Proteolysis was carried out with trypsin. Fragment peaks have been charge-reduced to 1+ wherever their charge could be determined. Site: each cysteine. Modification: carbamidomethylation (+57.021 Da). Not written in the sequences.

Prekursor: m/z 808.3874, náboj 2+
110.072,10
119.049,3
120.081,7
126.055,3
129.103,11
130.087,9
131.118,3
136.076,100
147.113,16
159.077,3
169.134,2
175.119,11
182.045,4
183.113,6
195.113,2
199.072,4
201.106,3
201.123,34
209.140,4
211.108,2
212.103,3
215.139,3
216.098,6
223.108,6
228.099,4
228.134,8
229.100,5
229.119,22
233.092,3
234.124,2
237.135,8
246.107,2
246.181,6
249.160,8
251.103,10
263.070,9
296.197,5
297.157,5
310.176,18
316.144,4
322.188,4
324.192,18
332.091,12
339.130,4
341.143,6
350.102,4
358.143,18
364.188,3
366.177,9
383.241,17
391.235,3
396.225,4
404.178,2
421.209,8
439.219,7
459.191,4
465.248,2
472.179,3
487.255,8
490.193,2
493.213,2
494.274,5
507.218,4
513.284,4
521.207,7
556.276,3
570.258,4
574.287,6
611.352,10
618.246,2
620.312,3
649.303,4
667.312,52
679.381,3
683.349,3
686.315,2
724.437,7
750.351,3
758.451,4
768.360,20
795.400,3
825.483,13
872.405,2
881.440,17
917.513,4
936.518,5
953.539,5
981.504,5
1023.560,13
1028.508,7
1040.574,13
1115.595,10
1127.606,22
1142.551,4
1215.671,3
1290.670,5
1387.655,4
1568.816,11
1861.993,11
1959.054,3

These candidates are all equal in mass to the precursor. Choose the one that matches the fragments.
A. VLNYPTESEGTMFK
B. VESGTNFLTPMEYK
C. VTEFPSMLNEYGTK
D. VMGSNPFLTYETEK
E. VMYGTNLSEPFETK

Select B (VESGTNFLTPMEYK).

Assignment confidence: 0.99
Annotation:
| m/z | ion |
|---|---|
| 147.113 | y1 |
| 310.176 | y2 |
| 439.219 | y3 |
| 570.258 | y4 |
| 667.312 | y5 |
| 768.360 | y6 |
| 881.440 | y7 |
| 1028.508 | y8 |
| 1142.551 | y9 |
| 1387.655 | y12 |
| 229.119 | b2 |
| 129.103 | y1-H2O |
| 130.087 | y1-NH3 |
| 421.209 | y3-H2O |
| 649.303 | y5-H2O |
| 750.351 | y6-H2O |
| 211.108 | b2-H2O |
| 201.123 | a2 |
| 159.077 | int(GT) |
| 201.106 | int(PM-CO) |
| 215.139 | int(LT) |
| 216.098 | int(TN) |
| 228.099 | int(SGT-H2O) |
| 229.100 | int(PM) |
| 246.107 | int(SGT) |
| 358.143 | int(PME) |
| 459.191 | int(TPME) |
| 521.207 | int(PMEY) |
| 120.081 | immonium F |
| 136.076 | immonium Y |